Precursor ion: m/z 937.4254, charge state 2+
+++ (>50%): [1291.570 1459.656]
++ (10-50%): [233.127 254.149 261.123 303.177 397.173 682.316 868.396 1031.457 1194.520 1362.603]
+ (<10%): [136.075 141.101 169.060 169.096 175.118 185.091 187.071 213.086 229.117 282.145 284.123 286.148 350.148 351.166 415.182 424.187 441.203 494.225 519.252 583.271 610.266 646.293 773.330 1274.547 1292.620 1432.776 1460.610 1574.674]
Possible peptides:
1. EGIDPAPYYWYTDQR	0.99
Modified residues: none
Calculated monoisotopic mass: 1872.8319 Da
Precursor error: +2.3 ppm
Matched intensity: 93%
Protein's organism: Mus musculus
Neutral mass: 1872.836 Da
Order not fixed by the main ion series: E1-G2, T12-D13
Peak labels: 136.075 imm(Y); 141.101 int. PA-CO; 169.060 b(2)-H2O; 169.096 int. PA; 175.118 y(1); 185.091 int. DP-CO; 187.071 b(2); 213.086 int. DP; 229.117 int. ID; 233.127 int. PY-CO; 261.123 int. PY; 282.145 b(3)-H2O; 284.123 int. DPA; 286.148 y(2)-NH3; 303.177 y(2); 350.148 int. YW; 397.173 b(4)-H2O; 415.182 b(4); 424.187 int. PYY; 494.225 b(5)-H2O; 519.252 y(4); 583.271 b(6); 610.266 int. PYYW; 646.293 y(9)²⁺; 682.316 y(5); 773.330 int. PYYWY; 868.396 y(6); 1031.457 y(7); 1194.520 y(8); 1274.547 y(9)-NH3; 1291.570 y(9); 1362.603 y(10); 1459.656 y(11); 1574.674 y(12)

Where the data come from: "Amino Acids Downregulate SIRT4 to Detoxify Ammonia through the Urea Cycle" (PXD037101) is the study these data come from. The material is from Mus musculus. Sample details: material: liver; extract: carbamyl-lysine peptide immunoenrichment. Digestion was done with trypsin. These are HCD spectra acquired on Orbitrap Fusion Lumos.